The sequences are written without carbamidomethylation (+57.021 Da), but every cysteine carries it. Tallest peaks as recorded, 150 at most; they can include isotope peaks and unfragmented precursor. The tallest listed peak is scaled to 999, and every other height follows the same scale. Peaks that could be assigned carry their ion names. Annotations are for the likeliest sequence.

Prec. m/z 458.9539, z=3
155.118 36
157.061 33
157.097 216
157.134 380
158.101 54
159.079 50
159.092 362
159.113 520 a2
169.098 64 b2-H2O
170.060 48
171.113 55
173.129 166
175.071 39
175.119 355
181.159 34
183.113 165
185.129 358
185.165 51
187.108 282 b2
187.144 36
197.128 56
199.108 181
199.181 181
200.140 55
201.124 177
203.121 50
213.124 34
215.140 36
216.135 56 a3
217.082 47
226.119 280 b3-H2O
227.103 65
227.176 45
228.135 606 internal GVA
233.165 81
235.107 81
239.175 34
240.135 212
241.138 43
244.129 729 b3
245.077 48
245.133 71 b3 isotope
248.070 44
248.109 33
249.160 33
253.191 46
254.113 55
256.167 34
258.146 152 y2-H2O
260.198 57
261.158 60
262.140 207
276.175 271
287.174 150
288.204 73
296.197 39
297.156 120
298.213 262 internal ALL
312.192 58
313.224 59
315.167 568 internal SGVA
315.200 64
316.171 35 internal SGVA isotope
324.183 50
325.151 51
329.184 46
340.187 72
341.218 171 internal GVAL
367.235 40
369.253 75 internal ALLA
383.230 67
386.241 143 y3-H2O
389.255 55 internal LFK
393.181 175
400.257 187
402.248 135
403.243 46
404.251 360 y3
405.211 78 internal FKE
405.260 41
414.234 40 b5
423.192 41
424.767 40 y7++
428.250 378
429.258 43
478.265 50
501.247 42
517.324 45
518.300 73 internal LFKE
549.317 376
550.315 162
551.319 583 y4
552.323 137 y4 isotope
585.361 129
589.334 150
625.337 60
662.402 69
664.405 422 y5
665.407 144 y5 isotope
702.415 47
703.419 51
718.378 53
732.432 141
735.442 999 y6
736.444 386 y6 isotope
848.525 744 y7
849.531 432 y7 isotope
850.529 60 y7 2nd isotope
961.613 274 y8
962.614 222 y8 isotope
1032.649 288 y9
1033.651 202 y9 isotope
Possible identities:
1. VSGVALLALFKEK 99%
PTMs: none
Bonds covered: 9 of 12
Measured neutral mass: 1373.840 Da

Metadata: The digest was prepared with trypsin. Spectra were acquired on Q Exactive.